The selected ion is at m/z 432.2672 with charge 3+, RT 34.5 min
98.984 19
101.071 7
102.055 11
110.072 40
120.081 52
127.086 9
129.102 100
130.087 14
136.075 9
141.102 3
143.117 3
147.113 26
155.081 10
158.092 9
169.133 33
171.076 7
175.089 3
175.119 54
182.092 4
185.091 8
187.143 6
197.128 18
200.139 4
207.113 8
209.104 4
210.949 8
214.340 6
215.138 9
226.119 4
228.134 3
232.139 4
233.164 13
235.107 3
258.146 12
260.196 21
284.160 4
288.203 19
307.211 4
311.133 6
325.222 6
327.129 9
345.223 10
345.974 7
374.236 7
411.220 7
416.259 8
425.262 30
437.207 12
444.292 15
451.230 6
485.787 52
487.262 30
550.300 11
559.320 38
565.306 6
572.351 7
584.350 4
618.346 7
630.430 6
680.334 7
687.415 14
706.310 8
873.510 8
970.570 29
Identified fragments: y(1) at 175.119; y(2) at 232.139; y(3) at 345.223; y(4) at 444.292; y(5) at 559.320; y(6) at 687.415; y(8) at 873.510; y(9) at 970.570; y(9)(2+) at 485.787; b(3) at 325.222; y(1)-17 at 158.092; b(3)-18 at 307.211; VPS internal at 284.160
Ranking:
#1 KPVPSVKDVIGR (confidence 99%)
Modified residues: none
Mass error: +2.2 ppm
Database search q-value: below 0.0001
Source protein: Dihydropyrimidine dehydrogenase [NADP(+)] (DPMN_064055, A0A9D4CCY5)
Location: 917-928
Taxon: Dreissena polymorpha
Observed mass: 1293.780 Da

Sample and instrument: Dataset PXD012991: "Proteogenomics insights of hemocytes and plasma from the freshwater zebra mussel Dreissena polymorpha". The biological material was derived from Dreissena polymorpha. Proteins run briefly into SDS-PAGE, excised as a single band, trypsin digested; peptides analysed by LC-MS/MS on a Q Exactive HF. Enzyme used for proteolysis: trypsin.